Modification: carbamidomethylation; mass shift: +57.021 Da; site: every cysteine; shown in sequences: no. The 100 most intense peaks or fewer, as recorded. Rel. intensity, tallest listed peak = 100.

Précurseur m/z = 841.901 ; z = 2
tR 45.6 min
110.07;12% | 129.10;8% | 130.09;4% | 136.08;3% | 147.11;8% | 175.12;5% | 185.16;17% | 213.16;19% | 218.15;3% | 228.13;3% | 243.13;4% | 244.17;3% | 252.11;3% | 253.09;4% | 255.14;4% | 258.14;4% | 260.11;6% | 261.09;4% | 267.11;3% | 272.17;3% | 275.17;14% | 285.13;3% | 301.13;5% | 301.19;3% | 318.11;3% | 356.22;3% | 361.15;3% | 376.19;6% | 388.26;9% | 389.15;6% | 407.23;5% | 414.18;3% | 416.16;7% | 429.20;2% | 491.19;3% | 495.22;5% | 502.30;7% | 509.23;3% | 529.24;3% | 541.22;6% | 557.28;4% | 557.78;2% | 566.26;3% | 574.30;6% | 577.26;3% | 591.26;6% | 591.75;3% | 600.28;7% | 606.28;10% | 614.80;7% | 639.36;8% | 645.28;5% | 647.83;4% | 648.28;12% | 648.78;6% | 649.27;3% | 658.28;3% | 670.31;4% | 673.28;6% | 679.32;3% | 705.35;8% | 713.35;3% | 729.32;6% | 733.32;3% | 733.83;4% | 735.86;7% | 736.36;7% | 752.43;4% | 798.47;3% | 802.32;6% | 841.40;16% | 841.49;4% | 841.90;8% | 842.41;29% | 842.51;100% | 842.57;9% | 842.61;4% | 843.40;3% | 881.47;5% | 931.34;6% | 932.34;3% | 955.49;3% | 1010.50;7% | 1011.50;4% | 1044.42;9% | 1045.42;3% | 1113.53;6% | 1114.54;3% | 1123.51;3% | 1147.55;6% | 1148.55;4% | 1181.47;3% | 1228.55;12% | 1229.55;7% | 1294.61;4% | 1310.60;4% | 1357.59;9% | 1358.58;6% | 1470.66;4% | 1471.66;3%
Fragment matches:
y(1)+ +K	147.11
y(2)+ +A	218.15
y(3)+ +G	275.17
y(4)+ +L	388.26
y(5)+ +N	502.30
y(6)+ +H	639.36
y(10)++	574.30
y(11)++ +F	647.83
b(3)+ +AGM	260.11
b(4)+ +E	389.15
b(6)+ +FH	673.28
b(7)+ +E	802.32
b(10)++ +ELH	591.26
b(11)++ +N	648.28
b(13)++ +LG	733.32
y(1)-H2O+	129.10
y(1)-NH3+	130.09
y(3)-NH3+	258.14
a(4)+	361.15
a(6)+	645.28
p++	841.90
int GME	318.11
int EFH	414.18
int HEEL	509.23
Imm-H	110.07
b(10)++ iso1	591.75
b(11)++ iso1	648.78
What it could be:
* AGMEFHEELHNLGAK [0.99]
PTMs: none | Elemental formula: C73H111N21O23S | Intensity explained: 25% | Protein match: Inactive phospholipase C-like protein 1 (PLCL1, Q15111) | Stretches of unproven order: A1-M3, E8-L9

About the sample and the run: Sample source (organism): Homo sapiens. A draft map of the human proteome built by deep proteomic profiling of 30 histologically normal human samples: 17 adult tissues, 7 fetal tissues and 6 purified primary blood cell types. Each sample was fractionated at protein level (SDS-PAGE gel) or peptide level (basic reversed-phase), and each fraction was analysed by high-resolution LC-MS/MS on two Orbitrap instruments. Experimental condition: clinical group: histologically normal; time: adult; material: ovary; extract: basic reversed-phase peptide fractionation; method: basic reversed-phase fractionation, LTQ Orbitrap Elite; fraction: 07. The digest was prepared with trypsin. Fragmentation mode: HCD.